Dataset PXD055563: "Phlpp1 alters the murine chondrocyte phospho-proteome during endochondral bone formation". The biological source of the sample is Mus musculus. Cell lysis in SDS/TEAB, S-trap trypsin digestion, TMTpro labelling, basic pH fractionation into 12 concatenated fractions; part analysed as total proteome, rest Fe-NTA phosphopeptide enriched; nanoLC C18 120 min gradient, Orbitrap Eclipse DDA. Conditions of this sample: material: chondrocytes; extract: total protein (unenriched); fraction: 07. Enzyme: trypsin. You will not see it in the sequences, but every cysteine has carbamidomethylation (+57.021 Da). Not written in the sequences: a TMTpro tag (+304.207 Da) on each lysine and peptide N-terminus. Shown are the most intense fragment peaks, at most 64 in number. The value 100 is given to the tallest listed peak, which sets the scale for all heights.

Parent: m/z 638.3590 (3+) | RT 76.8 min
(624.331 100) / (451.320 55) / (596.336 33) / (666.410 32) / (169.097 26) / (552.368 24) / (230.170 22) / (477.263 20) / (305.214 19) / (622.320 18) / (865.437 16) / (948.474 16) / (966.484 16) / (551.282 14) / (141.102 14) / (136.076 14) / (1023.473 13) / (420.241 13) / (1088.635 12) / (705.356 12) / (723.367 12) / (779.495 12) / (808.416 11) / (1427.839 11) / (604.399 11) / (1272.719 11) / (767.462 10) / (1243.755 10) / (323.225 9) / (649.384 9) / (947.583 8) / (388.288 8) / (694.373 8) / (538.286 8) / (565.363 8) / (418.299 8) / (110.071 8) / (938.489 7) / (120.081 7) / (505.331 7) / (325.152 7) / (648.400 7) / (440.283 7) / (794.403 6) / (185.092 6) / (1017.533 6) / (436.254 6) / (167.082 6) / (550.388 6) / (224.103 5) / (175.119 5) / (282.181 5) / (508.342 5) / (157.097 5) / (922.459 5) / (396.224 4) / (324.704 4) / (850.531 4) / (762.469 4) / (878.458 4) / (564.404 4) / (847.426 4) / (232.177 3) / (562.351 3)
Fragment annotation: {"451.320": "y1", "552.368": "y2", "666.410": "y3", "779.495": "y4", "850.531": "y5", "947.583": "y6", "420.241": "b1", "477.263": "b2", "624.331": "b3", "808.416": "b5", "865.437": "b6", "966.484": "b7", "648.400": "y3-H2O", "649.384": "y3-NH3", "324.704": "y3-H2O(2+)", "762.469": "y4-NH3", "1088.635": "y8-NH3", "1272.719": "y10-NH3", "847.426": "b6-H2O", "948.474": "b7-H2O", "596.336": "a3", "938.489": "a7", "141.102": "int(PA-CO)", "157.097": "int(PS-CO)", "167.082": "int(PS-H2O)", "169.097": "int(PA)", "185.092": "int(PS)", "282.181": "int(PAL)", "396.224": "int(PALN)", "120.081": "imm. F", "305.214": "tag ion"}
Best candidate: DGFPSGTPALNTK - very strong, 99%
Molecular formula: C73[13C]14H139N17[15N]4O26
Matched intensity: 64%
Cleavages seen: 11 of 12
Neutral mass: 1912.055 Da